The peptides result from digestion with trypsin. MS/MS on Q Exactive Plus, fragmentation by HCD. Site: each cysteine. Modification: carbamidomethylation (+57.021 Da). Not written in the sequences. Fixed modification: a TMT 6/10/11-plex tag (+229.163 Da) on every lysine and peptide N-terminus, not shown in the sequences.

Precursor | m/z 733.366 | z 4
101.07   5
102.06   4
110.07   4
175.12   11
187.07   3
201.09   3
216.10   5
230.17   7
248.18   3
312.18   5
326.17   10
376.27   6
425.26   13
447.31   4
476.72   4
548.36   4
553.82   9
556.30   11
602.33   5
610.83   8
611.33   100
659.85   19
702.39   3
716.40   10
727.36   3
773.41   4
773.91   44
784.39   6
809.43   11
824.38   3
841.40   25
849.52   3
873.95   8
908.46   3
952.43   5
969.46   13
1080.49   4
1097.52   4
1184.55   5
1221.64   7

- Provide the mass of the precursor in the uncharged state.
  Neutral mass: 2929.435 Da; formula: (m/z − 1.00728) × 4.

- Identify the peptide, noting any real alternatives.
  KFDAGEDPLDAESQQGGGNPFHR
How sure: firm

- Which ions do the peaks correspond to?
  101.07 = imm Q, 102.06 = imm E, 110.07 = imm H, 175.12 = y1, 187.07 = internal DA, 201.09 = internal AE, 216.10 = internal SQ, 230.17 = cleaved tag, 312.18 = y2, 326.17 = internal DPL, 425.26 = b3 2+, 476.72 = y9-NH3 2+, 553.82 = b6 2+, 556.30 = y4, 602.33 = b7-H2O 2+, 611.33 = b7 2+, 659.85 = b8 2+, 716.40 = b9 2+, 727.36 = y6, 773.91 = b10 2+, 784.39 = y7, 809.43 = b11 2+, 824.38 = y8-NH3, 841.40 = y8, 849.52 = b3, 873.95 = b12 2+, 908.46 = b13-H2O 2+, 952.43 = y9-NH3, 969.46 = y9, 1080.49 = y10-NH3, 1097.52 = y10, 1184.55 = y11, 1221.64 = b7

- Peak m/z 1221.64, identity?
  At m/z 1221.64 the ion is b7, which denotes the first 7 residues (KFDAGED), charge 1+.

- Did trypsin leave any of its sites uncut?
  1, on the C-terminal side of K1.

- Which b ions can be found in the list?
  b3, b6, b7, b8, b9, b10, b11 and b12.